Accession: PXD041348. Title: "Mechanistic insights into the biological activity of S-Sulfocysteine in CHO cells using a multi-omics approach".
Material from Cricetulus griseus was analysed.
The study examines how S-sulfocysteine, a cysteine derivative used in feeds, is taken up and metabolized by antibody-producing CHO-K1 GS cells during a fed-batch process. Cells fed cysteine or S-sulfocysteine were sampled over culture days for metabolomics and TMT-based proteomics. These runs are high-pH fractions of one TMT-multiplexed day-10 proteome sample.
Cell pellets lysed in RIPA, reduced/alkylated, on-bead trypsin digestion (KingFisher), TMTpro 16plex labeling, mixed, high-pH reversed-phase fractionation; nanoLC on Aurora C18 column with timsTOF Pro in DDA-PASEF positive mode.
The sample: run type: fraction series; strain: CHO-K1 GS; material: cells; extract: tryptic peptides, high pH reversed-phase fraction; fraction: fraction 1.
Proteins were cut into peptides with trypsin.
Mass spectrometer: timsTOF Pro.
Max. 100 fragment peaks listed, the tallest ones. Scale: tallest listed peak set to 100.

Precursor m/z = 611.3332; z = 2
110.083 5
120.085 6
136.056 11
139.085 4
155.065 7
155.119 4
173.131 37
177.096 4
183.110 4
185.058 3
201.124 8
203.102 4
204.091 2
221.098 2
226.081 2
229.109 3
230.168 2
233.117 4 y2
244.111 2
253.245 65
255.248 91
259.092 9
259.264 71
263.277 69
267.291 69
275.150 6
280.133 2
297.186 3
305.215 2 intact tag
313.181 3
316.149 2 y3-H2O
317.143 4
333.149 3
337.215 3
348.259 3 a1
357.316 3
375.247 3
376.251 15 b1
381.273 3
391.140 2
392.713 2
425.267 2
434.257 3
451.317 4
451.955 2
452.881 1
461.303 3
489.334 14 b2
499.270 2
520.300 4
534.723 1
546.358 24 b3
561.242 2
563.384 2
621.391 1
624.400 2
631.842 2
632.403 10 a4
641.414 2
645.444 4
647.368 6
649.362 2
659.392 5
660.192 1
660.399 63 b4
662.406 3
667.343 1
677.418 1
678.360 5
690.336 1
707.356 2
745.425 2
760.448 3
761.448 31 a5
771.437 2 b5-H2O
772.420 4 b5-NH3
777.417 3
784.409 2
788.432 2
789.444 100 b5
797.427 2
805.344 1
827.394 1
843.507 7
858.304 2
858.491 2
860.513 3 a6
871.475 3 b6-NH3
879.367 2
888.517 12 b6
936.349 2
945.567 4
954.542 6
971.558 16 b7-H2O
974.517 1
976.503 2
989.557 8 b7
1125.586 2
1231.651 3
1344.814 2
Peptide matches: {"[TMTpro]-AIGNEVTVD": "99%"}
Chemical formula: C46[13C]7H89N11[15N]2O19 | Error: -4.5 ppm | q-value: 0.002 | Source protein: Cell division cycle protein 16 homolog isoform X1 (Cdc16, A0A9J7J4A3) | Residues: 460-468 | Observed mass: 1220.652 Da